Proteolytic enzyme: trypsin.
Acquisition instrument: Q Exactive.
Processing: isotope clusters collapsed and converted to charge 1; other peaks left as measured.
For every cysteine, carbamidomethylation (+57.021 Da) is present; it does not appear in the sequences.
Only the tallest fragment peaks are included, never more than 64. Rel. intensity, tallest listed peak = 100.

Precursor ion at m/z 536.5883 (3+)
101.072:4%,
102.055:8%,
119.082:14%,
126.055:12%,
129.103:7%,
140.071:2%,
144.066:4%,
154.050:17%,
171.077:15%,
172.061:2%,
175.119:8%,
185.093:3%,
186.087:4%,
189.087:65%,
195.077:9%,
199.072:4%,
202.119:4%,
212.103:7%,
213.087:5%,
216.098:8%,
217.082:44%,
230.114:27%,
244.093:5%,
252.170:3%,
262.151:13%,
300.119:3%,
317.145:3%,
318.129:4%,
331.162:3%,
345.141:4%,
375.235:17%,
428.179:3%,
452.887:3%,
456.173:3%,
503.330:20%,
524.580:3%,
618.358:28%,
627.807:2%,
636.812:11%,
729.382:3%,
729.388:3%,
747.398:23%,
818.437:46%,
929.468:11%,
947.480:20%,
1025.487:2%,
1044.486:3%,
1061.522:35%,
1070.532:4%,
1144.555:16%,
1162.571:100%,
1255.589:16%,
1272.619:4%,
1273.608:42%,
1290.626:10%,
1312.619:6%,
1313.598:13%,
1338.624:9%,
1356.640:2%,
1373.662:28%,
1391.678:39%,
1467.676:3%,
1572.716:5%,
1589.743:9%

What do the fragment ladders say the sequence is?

The precursor sits at m/z 536.5883 with charge 3+, so the neutral mass is 1606.743 Da.

The y series is read from the C-terminus and starts from water plus a proton (19.018):
y1 175.119: +156.101 = R
y2 262.151: +87.032 = S
y3 375.235: +113.084 = L/I
y4 503.330: +128.095 = K
y5 618.358: +115.028 = D
y6 747.398: +129.040 = E
y7 818.437: +71.039 = A
y8 947.480: +129.043 = E
y9 1061.522: +114.042 = N
y10 1162.571: +101.049 = T
y11 1290.626: +128.055 = Q
y12 1391.678: +101.052 = T
Mass difference, last y ion to MH+: 216.07 = possibly D + T, or E + S

b fragments, read from the N-terminus, starting with one proton (1.007):
b2 217.082: +216.075 = possibly D + T, or E + S
b3 318.129: +101.047 = T

Partial sequence: <gap 216.075>TQTNEAEDKLSR. L stands for leucine or isoleucine, which have the same mass.

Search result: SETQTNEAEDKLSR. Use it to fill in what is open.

SE weighs 216.075, for the gap of 216.075.
The peptide's calculated mass is 1606.743 Da.

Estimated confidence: 99%
Ions assigned: Q immonium (101.072) | E immonium (102.055) | y1 (175.119) | a2 (189.087) | b2-H2O (199.072) | internal TQ-CO (202.119) | internal TQ-H2O (212.103) | internal TN (216.098) | b2 (217.082) | internal TQ (230.114) | internal NE (244.093) | y4^2+ (252.170) | y2 (262.151) | b3-H2O (300.119) | b3 (318.129) | internal TQT (331.162) | internal TNE (345.141) | y3 (375.235) | b4-H2O (428.179) | y4 (503.330) | y5 (618.358) | y11-H2O^2+ (636.812) | y6-H2O (729.388) | y6 (747.398) | y7 (818.437) | y8-H2O (929.468) | y8 (947.480) | y9 (1061.522) | y10-H2O (1144.555) | y10 (1162.571) | y11-H2O (1272.619) | y11-NH3 (1273.608) | y11 (1290.626) | y12-H2O (1373.662) | y12 (1391.678)